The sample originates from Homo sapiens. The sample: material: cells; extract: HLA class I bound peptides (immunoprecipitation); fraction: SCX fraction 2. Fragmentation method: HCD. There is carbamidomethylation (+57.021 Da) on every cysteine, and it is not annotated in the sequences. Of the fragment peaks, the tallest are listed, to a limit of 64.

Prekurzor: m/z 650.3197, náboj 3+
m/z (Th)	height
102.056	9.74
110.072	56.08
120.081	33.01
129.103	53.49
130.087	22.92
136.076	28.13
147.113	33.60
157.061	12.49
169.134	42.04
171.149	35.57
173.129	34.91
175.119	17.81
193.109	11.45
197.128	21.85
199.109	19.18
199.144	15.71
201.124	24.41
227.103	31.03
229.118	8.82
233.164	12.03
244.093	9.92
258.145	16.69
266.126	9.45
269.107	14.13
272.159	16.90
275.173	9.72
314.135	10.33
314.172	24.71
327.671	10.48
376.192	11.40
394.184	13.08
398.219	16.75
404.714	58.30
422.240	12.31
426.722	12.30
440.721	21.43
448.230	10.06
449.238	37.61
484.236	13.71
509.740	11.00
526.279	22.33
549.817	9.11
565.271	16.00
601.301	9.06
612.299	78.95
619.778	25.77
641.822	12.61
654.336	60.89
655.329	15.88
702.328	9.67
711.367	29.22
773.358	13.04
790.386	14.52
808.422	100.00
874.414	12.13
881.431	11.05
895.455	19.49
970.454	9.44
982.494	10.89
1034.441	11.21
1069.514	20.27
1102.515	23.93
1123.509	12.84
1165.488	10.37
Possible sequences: {"FIHQQPQ[+0.9840]SSSPVYGSSAK": "probable"}
PTMs: deamidation on Q7 | Monoisotopic mass: 1947.9327 Da | Error: +2.4 ppm | Explained intensity: 66% | Protein's organism: Homo sapiens | Neutral mass: 1947.937 Da
Ion assignments:
mz,ion
110.07,imm. H
120.08,imm. F
129.10,y1-H2O
130.09,y1-NH3
136.08,imm. Y
147.11,y1
169.13,int. PV-CO
197.13,int. PV
199.11,int. PQ[+0.9840]-CO
201.12,y2-NH3
227.10,int. PQ[+0.9840]
233.16,a2
266.13,int. HQ
314.14,int. PQ[+0.9840]S
327.67,b5++
394.18,int. HQQ
398.22,b3
404.71,y8++
440.72,b7++
448.23,y9++
449.24,y5
484.24,b8++
526.28,b4
601.30,y17+++
612.30,y6
654.34,b5
711.37,y7
808.42,y8
895.46,y9
982.49,y10
1069.51,y11
1123.51,b10-H2O